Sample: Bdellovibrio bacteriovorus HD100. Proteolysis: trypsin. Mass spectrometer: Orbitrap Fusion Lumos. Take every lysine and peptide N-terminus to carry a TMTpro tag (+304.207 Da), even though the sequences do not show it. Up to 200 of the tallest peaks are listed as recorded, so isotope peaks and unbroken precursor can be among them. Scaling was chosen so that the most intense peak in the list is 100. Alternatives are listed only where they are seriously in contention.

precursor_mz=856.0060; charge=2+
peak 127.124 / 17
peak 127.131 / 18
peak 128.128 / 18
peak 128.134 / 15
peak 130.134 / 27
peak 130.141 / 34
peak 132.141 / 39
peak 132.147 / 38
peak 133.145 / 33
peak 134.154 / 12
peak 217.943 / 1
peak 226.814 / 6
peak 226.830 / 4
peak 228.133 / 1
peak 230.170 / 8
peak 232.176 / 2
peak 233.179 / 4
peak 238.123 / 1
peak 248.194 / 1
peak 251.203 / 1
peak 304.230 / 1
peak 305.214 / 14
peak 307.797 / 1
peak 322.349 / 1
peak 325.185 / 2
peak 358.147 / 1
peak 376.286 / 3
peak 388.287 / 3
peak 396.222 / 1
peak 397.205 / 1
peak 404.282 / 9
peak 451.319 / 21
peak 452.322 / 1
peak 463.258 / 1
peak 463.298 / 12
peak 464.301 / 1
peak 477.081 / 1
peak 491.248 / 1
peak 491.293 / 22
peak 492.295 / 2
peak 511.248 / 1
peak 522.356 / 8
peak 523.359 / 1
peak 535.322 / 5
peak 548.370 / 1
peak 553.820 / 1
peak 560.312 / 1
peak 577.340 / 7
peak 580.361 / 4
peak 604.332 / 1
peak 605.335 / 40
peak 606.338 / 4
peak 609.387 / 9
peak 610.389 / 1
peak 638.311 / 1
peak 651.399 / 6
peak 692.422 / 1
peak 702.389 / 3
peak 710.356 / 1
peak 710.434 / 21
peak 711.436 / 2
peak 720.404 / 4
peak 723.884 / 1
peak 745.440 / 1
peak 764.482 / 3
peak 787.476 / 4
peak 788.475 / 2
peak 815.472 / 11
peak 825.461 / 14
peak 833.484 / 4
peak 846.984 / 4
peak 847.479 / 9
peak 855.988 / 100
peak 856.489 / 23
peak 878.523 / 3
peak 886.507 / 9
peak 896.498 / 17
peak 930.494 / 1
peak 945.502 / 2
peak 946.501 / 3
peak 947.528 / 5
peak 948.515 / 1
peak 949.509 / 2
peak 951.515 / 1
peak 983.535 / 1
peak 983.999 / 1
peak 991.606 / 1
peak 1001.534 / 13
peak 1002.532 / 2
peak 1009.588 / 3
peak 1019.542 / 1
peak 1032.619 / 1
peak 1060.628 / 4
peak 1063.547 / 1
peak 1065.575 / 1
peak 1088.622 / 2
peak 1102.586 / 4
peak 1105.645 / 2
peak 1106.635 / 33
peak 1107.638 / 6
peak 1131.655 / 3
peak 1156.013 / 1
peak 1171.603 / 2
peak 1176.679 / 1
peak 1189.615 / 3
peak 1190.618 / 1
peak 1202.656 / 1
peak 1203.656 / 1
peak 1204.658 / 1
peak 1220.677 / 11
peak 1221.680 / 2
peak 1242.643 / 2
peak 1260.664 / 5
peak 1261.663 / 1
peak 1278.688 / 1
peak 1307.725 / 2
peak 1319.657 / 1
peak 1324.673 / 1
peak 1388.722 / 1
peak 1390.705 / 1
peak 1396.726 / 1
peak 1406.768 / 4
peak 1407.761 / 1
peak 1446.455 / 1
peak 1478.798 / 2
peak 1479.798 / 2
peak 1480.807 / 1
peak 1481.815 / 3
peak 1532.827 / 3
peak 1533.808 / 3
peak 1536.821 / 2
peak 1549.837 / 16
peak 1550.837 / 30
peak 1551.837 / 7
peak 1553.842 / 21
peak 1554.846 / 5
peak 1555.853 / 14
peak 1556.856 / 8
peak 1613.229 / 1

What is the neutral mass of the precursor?
1709.997 Da [(m/z − 1.00728) × 2].

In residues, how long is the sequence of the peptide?
Number of residues: 10.

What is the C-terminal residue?
Lysine [K].

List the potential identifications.
VMANLNIAEK - almost certain

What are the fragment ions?
  132.141 tag reporter
  132.147 tag reporter
  130.141 tag reporter
  133.145 tag reporter
  130.134 tag reporter
  451.319 y1
  128.128 tag reporter
  127.131 tag reporter
  127.124 tag reporter
  128.134 tag reporter
  305.214 whole tag
  134.154 tag reporter
  815.472 b5-H2O
  404.282 b1
  651.399 y3
  947.528 b6
  535.322 b2
  720.404 b4
  833.484 b5
  580.361 y2
  702.389 b4-H2O
  376.286 a1
  764.482 y4
  878.523 y5
  1131.655 b8
  1307.725 y9
  1105.645 y7
  1088.622 y7-NH3
  1176.679 y8
  452.322 y1 13C
  991.606 y6
  930.494 b6-NH3
Probable second peptide in the scan: WNPLADTSAK, 2+, precursor 855.98. Ions: y2 522.356, b2 605.335, y3 609.387, y4 710.434, y5 825.461, b5 886.507, y6 896.498, b6 1001.534, y7 1009.588, b7 1102.586, y8 1106.635, b8 1189.615, y9 1220.677